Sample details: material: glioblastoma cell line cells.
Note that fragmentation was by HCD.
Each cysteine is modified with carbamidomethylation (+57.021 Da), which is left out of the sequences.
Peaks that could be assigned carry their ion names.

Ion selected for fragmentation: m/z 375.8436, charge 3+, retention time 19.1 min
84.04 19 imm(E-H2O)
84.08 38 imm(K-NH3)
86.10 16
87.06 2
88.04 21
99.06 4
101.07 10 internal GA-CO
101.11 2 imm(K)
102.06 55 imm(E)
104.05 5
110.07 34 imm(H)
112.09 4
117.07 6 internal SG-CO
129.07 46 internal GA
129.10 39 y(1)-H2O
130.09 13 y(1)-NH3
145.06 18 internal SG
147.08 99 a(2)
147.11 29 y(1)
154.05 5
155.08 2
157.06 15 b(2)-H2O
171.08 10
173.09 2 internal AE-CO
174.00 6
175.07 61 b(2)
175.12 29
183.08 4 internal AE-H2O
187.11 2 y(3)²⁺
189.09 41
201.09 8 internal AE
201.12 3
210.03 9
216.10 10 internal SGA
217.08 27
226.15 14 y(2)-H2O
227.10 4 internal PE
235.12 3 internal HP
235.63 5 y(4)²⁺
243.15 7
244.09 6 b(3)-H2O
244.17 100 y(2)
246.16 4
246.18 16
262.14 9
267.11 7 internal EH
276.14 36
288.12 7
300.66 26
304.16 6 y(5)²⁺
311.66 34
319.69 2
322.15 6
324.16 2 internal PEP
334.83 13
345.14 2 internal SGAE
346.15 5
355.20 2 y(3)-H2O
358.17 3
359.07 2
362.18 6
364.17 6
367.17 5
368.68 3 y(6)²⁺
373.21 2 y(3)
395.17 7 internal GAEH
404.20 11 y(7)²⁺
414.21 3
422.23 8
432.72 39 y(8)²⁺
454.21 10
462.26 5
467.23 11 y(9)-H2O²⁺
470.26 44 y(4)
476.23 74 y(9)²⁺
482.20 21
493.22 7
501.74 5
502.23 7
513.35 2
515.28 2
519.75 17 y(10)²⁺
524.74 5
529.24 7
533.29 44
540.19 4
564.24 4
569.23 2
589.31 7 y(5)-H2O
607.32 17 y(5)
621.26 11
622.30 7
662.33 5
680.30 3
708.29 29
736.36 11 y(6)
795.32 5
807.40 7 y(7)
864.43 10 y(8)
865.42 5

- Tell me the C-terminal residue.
  K (lysine).

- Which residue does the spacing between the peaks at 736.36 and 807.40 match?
  The two peaks differ by 71.04; this matches alanine (A), residue mass 71.04.

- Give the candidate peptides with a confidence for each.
  SSSGAEHPEPK (confident)

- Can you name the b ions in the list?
  b2.

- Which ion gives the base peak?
  What appears at m/z 244.17 is y(2), namely the last 2 residues (PK), charge 1+.

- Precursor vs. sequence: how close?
  The computed m/z is 375.8439; the error is therefore -0.7 ppm.

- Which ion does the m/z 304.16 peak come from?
  The ion y(5)²⁺ accounts for m/z 304.16: the last 5 residues (HPEPK), charge 2+.